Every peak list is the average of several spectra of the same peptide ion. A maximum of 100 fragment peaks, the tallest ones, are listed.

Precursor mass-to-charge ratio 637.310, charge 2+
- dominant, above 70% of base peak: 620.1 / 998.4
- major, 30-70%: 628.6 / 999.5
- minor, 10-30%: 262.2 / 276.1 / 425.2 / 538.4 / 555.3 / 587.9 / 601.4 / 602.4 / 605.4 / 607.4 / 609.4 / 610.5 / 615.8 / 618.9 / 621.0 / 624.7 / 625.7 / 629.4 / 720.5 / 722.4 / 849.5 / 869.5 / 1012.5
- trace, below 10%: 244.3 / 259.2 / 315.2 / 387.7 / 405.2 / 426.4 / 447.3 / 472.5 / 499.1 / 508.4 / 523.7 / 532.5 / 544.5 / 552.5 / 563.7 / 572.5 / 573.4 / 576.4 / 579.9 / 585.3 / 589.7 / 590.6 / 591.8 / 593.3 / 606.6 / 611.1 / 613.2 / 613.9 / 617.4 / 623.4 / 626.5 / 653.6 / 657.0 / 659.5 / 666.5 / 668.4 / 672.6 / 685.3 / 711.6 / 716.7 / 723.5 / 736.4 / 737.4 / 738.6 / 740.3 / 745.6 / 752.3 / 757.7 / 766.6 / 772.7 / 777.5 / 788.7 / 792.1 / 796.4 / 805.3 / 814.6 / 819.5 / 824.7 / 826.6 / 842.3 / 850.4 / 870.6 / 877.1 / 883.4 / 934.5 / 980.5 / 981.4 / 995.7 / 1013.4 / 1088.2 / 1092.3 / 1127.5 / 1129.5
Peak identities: y8 998.4, y8+i 999.5, p-H2O(2+) 628.6, y3 425.2, y5 609.4, y4 538.4, b2 276.1, b8 1012.5, b7 849.5, y7 869.5, y6 722.4, y2 262.2, y9(2+) 563.7, b8+i 1013.4, y7+i 870.6, b3 405.2, b6 736.4, b2-NH3 259.2, y8-H2O 980.5, y6+i 723.5, b7+i 850.4, y3+i 426.4, b6+i 737.4, b9 1127.5
Candidate peptides:
1) FQEM[Oxidation]LALYDK - 0.99
Mods: oxidation on M4
Formula: C58H88N12O18S
Monoisotopic mass: 1272.6060 Da
Matched intensity: 36%
Cleavages seen: 9 of 9
Taxon: Schizosaccharomyces pombe

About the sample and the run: Species sampled: Schizosaccharomyces pombe. Acquired with CID fragmentation. Fragment m/z values are accurate only to about 0.5.